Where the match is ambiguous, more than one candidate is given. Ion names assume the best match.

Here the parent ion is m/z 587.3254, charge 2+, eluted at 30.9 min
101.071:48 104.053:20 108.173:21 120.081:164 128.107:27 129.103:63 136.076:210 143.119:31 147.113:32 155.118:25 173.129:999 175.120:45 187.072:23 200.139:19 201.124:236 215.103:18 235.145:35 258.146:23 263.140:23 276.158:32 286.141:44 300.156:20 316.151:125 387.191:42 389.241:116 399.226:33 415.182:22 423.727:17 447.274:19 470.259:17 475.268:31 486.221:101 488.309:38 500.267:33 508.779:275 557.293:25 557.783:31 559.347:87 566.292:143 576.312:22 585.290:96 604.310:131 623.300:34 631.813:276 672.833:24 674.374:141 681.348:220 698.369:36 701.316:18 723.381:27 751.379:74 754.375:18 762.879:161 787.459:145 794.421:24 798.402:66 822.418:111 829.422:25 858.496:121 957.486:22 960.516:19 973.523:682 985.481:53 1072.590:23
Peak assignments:
147.113	y1+
276.158	y2+
389.241	y3+
488.309	y4+
559.347	y5+
674.374	y6+
787.459	y7+
858.496	y8+
973.523	y9+
1072.590	y10+
201.124	b2+
316.151	b3+
387.191	b4+
129.103	y1-H2O+
258.146	y2-H2O+
173.129	a2+
187.072	internal DA
215.103	internal VD
286.141	internal VDA
300.156	internal DAL
399.226	internal VDAL
415.182	internal DALD
Top candidate: TVDALDAVLEK
Confidence in the match: confident
PTMs: none
Molecular formula: C51H88N12O19
Calculated monoisotopic mass: 1172.6289 Da
Precursor error: +6.3 ppm
Bonds covered: 10 of 10
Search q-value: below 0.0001
Protein: Large ribosomal subunit protein uL3 (rpl3, Q6LX10)
Location: 124-134

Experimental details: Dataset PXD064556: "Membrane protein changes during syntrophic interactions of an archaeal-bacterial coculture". The study's record names Nitratidesulfovibrio vulgaris str. Hildenborough and Methanococcus maripaludis S2. Recorded for this sample: treatment: monoculture; material: whole cells; medium: CCMA medium, anaerobic, 37 °C; time: stationary phase. Proteins were digested with trypsin. The fragmentation method was HCD, and the measurements were made on Orbitrap Exploris 480.